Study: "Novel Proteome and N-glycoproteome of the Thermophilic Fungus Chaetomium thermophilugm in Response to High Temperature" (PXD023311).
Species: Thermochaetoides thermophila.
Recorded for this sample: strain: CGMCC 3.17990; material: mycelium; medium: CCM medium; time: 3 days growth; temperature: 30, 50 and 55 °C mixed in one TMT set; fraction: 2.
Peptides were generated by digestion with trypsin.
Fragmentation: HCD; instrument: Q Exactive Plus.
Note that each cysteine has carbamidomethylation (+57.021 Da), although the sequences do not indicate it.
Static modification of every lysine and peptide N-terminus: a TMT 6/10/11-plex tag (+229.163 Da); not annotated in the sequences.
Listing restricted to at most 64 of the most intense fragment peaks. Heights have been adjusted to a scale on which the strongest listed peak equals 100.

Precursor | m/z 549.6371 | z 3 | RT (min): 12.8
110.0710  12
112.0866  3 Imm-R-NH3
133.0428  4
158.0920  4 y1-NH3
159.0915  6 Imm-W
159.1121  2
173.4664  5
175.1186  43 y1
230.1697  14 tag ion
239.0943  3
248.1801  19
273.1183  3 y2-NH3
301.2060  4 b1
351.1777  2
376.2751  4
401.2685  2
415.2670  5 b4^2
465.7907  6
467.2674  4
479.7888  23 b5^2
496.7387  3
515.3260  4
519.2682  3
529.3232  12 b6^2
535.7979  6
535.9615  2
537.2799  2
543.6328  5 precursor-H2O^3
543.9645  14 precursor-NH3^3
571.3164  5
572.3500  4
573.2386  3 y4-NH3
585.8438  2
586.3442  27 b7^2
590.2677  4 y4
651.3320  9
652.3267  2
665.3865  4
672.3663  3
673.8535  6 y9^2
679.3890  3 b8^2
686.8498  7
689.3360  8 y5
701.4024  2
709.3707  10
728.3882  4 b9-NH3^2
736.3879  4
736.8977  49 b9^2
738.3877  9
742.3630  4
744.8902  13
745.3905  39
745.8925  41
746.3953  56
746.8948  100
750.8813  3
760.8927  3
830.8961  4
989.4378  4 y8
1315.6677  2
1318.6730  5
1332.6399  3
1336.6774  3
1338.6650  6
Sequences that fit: {"AKGNEVNWDR": 0.99}
Mods: only the fixed ones | Bonds covered: 8 of 9 | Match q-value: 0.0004 | From protein: UTP--glucose-1-phosphate uridylyltransferase (CTHT_0053750, G0SBJ0) | Species: Chaetomium thermophilum | Precursor neutral mass: 1645.889 Da | Order not shown by the fragments: G3-N4